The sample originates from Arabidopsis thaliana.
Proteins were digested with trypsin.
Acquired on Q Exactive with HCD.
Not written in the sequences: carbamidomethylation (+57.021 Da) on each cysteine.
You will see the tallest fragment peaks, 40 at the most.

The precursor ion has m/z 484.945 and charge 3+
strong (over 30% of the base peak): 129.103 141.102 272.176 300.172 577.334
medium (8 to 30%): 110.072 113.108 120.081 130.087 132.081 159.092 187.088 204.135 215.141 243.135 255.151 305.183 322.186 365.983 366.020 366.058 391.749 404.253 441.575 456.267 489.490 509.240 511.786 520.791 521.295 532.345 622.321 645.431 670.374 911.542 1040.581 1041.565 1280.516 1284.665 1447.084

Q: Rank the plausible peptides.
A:
1. LWIEEHIKVTGK [99%]

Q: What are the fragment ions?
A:
y10++	577.33
a2+	272.18
b2+	300.17
y1-H2O+	129.10
y11++	670.37
immonium H	110.07
immonium W	159.09
y5+	532.35
int IE	243.14
y2+	204.14
y4+	404.25
y3+	305.18
y9-H2O++	511.79
y9+	1040.58
y8+	911.54
int IEEH	509.24
y8++	456.27
int IE-CO	215.14
y9++	520.79
y7++	391.75
y1-NH3+	130.09
y6+	645.43

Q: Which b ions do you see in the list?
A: b2.

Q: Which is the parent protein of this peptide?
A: Bifunctional monothiol glutaredoxin-S16, chloroplastic (GRXS16, Q8H7F6), residues 145 to 156 (not unique: other genes encoding it, 2).

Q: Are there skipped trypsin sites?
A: Yes; the enzyme missed 1, after K8.